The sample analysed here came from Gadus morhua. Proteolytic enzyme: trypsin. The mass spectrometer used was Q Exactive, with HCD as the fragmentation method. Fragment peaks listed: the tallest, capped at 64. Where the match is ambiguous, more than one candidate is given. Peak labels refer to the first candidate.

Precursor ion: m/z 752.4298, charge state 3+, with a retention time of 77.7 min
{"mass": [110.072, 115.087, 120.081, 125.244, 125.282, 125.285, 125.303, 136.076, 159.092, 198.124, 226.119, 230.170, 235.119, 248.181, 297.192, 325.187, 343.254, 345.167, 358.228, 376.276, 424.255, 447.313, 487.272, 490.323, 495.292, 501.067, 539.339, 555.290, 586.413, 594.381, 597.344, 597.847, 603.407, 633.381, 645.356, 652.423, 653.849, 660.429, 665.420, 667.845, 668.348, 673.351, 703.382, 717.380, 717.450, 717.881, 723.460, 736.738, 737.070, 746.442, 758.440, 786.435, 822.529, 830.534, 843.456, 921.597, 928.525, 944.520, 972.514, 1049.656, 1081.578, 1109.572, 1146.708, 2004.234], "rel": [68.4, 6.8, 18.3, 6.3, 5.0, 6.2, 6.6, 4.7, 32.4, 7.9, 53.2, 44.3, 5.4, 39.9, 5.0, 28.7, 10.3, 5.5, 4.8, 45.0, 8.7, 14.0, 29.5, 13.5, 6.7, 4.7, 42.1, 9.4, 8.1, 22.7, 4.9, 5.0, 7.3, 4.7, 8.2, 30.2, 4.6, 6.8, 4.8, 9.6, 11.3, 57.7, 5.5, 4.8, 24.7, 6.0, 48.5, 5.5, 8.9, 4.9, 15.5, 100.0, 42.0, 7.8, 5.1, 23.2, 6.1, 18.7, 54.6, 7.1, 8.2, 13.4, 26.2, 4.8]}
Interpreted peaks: 376.276 = y1 +K[TMT6plex], 539.339 = y2 +Y, 652.423 = y3 +L, 723.460 = y4 +A, 822.529 = y5 +V, 921.597 = y6 +V, 1049.656 = y7 +Q, 1146.708 = y8 +P, 358.228 = b2 +[TMT6plex]-GA, 487.272 = b3 +E, 673.351 = b4 +W, 786.435 = b5 +L, 972.514 = b6 +W, 1109.572 = b7 +H, 555.290 = b7²⁺, 667.845 = b9²⁺ +PQ, 717.380 = b10²⁺ +V, 645.356 = a4, 758.440 = a5, 944.520 = a6, 1081.578 = a7, 198.124 = int PQ-CO, 226.119 = int PQ, 235.119 = int HP, 325.187 = int PQV, 424.255 = int PQVV, 495.292 = int PQVVA, 110.072 = Imm-H, 136.076 = Imm-Y, 159.092 = Imm-W, 230.170 = whole tag, 668.348 = b9²⁺ iso1, 717.881 = b10²⁺ iso1
Peptide matches:
  [TMT6plex]-GAEWLWHPQVVALYK[TMT6plex] [near certain]
Chemical formula: C104[13C]8H165N23[15N]2O24
Calculated monoisotopic mass: 2254.2668 Da
Precursor mass error: +0.3 ppm
Intensity explained: 76%
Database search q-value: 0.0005
Order taken from the database: G1-A2